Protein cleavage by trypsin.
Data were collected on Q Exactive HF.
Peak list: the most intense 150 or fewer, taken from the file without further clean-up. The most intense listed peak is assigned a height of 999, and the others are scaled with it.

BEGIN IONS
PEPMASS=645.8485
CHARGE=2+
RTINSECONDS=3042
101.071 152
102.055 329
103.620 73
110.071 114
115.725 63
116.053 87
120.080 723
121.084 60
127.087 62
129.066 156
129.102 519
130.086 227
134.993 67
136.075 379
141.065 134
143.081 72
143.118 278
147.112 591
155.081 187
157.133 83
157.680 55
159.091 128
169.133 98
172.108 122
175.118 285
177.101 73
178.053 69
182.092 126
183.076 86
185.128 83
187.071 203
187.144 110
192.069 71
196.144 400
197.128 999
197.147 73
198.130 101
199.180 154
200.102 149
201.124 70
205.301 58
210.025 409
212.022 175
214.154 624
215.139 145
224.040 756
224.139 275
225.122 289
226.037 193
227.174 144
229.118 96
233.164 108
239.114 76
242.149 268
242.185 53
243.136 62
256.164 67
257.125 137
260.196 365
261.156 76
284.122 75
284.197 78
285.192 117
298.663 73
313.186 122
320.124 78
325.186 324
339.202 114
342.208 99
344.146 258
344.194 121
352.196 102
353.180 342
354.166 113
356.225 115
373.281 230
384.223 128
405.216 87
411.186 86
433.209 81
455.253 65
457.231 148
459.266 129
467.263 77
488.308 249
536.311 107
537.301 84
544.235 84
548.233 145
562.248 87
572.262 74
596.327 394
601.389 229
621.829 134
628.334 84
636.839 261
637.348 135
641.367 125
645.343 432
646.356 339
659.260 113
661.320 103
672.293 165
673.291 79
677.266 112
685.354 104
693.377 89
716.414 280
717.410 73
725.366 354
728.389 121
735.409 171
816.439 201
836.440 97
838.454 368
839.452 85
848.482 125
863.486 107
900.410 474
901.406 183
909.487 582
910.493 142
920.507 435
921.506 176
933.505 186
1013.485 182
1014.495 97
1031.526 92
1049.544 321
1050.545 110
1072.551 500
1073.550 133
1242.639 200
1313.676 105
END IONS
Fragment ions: y1 +K = 147.112 | y2 +I = 260.196 | y3 +I = 373.281 | y4 +D = 488.308 | y5 +I = 601.389 | y6 +D = 716.414 | y7 +F = 863.486 | y8 +G = 920.507 | y9 +E = 1049.544 | b2 +QL = 242.149 | y1-H2O = 129.102 | y1-NH3 = 130.086 | y2-H2O = 242.185 | b2-H2O = 224.139 | b2-NH3 = 225.122 | b3-H2O = 353.180 | b3-NH3 = 354.166 | b4-NH3 = 411.186 | b6-H2O = 672.293 | b8-H2O = 900.410 | b9-H2O = 1013.485 | a1 = 101.071 | a2 = 214.154 | precursor-H2O++ = 636.839 | int. GFD = 320.124 | int. DID = 344.146 | int. GFDI = 433.209 | int. DIDI = 457.231 | immonium E = 102.055 | immonium F = 120.080 | immonium F isotope = 121.084 | b6-H2O isotope = 673.291 | b8-H2O isotope = 901.406 | y8 isotope = 921.506 | b9-H2O isotope = 1014.495 | y9 isotope = 1050.545
Assignment: QLEGFDIDIIK [almost certain]
Formula: C59H95N13O19
Matched intensity: 37%
Bonds covered: 9 of 10
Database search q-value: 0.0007
Order not fixed by the main ion series: Q1-L2
Looks chimeric with: QAGILAAAGLYALEHNVAR, 3+, precursor 646.69. Ions: y1 = 175.118 | b2 = 200.102 | b3 = 257.125 | y4 = 459.266 | y5 = 596.327 | y6 = 725.366 | y7 = 838.454 | y8 = 909.487 | y9 = 1072.551